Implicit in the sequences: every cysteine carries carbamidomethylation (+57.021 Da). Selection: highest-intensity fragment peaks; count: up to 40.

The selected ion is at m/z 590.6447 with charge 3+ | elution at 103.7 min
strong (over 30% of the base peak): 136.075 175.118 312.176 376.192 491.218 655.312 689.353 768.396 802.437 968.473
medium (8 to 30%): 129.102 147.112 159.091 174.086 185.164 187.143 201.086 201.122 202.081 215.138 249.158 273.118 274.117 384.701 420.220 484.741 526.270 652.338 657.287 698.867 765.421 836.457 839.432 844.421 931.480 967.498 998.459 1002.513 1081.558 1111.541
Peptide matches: {"NRSPAEIAELVVDNSR": "very strong, 99%"}
Mods: none | Precursor mass error: +3.1 ppm | Cleavages seen: 9 of 15 | Taxon: Sparus aurata | Observed mass: 1768.912 Da
Matched peaks: y1+ at 175.12; internal-AE at 201.09; y3+ at 376.19; b7++ at 384.70; b8++ at 420.22; b9++ at 484.74; y4+ at 491.22; b5+ at 526.27; b6+ at 655.31; y6+ at 689.35; b7+ at 768.40; y7+ at 802.44; b8+ at 839.43; y8+ at 931.48; b9+ at 968.47; y9+ at 1002.51; b10+ at 1081.56
Apparently also in the isolation window: NSAISWINNLETDHR (3+), giving b2+ at 202.08; b3+ at 273.12; y2+ at 312.18; y5+ at 657.29; y8+ at 998.46; y9+ at 1111.54

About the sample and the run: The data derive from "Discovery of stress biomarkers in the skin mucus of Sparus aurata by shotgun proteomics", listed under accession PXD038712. Sample organism: Sparus aurata. Sample details: material: skin mucus; treatment: hypoxia. Digestion: trypsin. Analysis was carried out on Q Exactive.